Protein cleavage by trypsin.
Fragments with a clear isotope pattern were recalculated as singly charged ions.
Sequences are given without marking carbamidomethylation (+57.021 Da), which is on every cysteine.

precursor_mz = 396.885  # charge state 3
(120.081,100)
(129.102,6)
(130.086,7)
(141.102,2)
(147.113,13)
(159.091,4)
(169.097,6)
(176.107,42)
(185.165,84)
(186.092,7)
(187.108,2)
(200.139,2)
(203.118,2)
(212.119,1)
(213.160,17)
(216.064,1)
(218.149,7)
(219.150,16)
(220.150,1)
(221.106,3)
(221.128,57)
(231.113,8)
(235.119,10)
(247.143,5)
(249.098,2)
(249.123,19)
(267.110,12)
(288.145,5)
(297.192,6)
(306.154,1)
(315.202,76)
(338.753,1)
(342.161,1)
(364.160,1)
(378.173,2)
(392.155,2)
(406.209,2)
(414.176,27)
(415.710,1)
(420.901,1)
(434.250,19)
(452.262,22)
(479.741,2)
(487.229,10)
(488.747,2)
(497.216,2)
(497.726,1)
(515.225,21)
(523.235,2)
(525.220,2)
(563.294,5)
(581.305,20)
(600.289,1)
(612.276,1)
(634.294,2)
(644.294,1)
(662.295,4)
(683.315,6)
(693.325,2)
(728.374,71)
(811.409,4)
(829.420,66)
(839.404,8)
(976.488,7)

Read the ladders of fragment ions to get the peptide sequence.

Taking the precursor at m/z 396.885 with its charge of 3+, we get a neutral mass of 1187.633 Da.

In the y series, reading runs from the C-terminus and begins at water plus a proton (19.018):
y1 147.113: +128.095 = K
y2 218.149: +71.036 = A
y3 315.202: +97.053 = P
y4 452.262: +137.060 = H
y5 581.305: +129.043 = E
y6 728.374: +147.069 = F
y7 829.420: +101.046 = T
y8 976.488: +147.068 = F
Whole peptide (MH+) minus the last y ion: 212.15 = maybe L/I + V; order not shown

The steps fix {212.15}FTFEHPAK, where a mass stands for residues that they leave open.

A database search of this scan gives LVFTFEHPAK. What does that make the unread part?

Gap 212.15 -> LV (212.152)
The whole peptide comes to 1187.634 Da, against 1187.633 measured.

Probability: 99%
Labelled peaks: 120.081 immonium F | 185.165 a2+ | 315.202 y3+ | 728.374 y6+ | 829.420 y7+ | 221.128 int FT-CO | 414.176 int FEH | 452.262 y4+ | 515.225 int TFEH | 581.305 y5+ | 434.250 y4-H2O+ | 249.123 int FT | 213.160 b2+ | 219.150 int VF-CO | 147.113 y1+ | 267.110 int EH | 235.119 int HP | 231.113 int FT-H2O | 130.086 y1-NH3+ | 218.149 y2+ | 976.488 y8+ | 169.097 int PA | 129.102 y1-H2O+ | 297.192 y3-H2O+ | 563.294 y5-H2O+ | 247.143 int VF | 811.409 y7-H2O+ | 249.098 int EH-H2O | 479.741 y8-H2O++ | 141.102 int PA-CO | 488.747 y8++ | 200.139 y2-H2O+ | 406.209 y7-H2O++ | 306.154 int HPA | 364.160 int EHP | 220.150 int VF-CO isotope